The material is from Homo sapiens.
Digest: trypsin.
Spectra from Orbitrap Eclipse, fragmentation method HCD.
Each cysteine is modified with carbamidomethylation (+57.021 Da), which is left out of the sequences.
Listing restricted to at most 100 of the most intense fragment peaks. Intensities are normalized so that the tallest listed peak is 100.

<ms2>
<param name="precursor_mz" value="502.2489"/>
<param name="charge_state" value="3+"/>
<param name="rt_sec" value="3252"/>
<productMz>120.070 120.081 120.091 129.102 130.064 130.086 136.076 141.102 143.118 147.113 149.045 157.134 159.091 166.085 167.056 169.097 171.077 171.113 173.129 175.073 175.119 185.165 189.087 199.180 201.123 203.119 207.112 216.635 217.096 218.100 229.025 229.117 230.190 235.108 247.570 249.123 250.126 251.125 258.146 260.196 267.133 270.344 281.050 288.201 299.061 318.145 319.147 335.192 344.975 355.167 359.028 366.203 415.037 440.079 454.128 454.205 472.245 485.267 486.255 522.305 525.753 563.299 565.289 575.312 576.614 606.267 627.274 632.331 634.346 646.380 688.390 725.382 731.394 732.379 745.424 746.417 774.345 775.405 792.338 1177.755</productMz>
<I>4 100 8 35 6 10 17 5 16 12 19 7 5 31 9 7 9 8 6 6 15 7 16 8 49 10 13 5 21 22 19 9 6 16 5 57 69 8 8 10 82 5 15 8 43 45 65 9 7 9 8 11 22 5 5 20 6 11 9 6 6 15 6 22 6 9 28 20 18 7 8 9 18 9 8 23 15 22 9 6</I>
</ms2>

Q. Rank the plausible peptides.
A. KGYYDFPAVETSK
Probability correct: 99%

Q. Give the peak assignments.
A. 120.08 (imm F) | 129.10 (y1-18) | 130.09 (y1-17) | 136.08 (imm Y) | 147.11 (y1) | 169.10 (b2-17) | 335.19 (y3) | 366.20 (y7^2) | 563.30 (y5) | 627.27 (b5) | 634.35 (y6) | 731.39 (y7) | 774.35 (b6)

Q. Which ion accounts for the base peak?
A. The peak at m/z 120.081 is imm F: the immonium ion of phenylalanine.